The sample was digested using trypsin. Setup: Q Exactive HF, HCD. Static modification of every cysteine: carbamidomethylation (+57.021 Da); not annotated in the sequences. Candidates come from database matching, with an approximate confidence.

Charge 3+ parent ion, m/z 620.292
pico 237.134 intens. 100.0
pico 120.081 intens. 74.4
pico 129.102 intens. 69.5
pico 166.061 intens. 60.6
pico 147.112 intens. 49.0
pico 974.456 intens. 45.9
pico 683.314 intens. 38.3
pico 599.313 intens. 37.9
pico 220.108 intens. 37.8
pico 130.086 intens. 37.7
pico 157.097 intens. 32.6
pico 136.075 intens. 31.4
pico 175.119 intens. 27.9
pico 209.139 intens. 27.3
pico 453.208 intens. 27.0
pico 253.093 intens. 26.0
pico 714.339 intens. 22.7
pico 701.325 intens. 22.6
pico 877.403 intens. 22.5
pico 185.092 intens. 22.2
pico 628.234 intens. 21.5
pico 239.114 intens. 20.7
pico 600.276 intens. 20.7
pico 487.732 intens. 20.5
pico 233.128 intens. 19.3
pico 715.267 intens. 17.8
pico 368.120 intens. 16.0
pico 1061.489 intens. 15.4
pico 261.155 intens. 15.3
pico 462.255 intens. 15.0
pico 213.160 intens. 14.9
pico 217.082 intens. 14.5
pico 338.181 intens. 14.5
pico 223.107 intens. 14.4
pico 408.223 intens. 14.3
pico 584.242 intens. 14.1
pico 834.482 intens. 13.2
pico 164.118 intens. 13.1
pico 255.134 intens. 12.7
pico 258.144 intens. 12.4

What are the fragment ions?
{"y1": 147.112, "y4": 462.255, "y5": 599.313, "y6": 714.339, "y7": 877.403, "y8": 974.456, "y8^2": 487.732, "y9": 1061.489, "b2": 237.134, "b3": 338.181, "b4": 453.208, "b5": 600.276, "b6": 701.325, "y1-18": 129.102, "y1-17": 130.086, "b6-18": 683.314, "a2": 209.139, "int(PS-28)": 157.097, "int(PS)": 185.092, "int(TD)": 217.082, "int(HT)": 239.114, "int(DH)": 253.093, "int(DHD)": 368.120, "int(PYDHD)": 628.234, "int(PYDHDS)": 715.267, "imm F": 120.081, "imm Y": 136.075}

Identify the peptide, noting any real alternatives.
VHTDFTPSPYDHDSLK (0.99)